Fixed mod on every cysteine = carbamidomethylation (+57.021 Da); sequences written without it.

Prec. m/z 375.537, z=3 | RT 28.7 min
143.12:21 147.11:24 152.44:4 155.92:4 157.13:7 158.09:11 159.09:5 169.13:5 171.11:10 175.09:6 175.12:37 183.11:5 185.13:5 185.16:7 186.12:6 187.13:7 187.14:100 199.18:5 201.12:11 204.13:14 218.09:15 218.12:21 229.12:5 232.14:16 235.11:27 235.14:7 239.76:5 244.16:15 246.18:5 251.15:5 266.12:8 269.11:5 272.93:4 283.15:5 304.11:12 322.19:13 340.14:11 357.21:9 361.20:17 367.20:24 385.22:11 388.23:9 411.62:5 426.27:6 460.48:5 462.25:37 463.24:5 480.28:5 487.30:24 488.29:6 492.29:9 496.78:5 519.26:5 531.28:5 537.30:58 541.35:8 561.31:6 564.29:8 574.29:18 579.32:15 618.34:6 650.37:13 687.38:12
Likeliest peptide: AGHQLGVTWR, probability 0.99
Mods: none
Elemental formula: C50H77N17O13
Intensity explained: 18%
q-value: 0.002
Neutral mass: 1123.589 Da
Interpreted peaks: 158.09 [y_1-NH3]; 159.09 [Imm-W]; 175.12 [y_1]; 266.12 [b_3]; 357.21 [y_6-H2O++]; 361.20 [y_2]; 462.25 [y_3]; 561.31 [y_4]; 564.29 [b_6]; 618.34 [y_5]

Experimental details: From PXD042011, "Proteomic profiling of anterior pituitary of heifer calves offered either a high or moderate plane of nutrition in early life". Species: Bos taurus. Digest: trypsin. MS2 spectra: HCD, acquired on Q Exactive HF.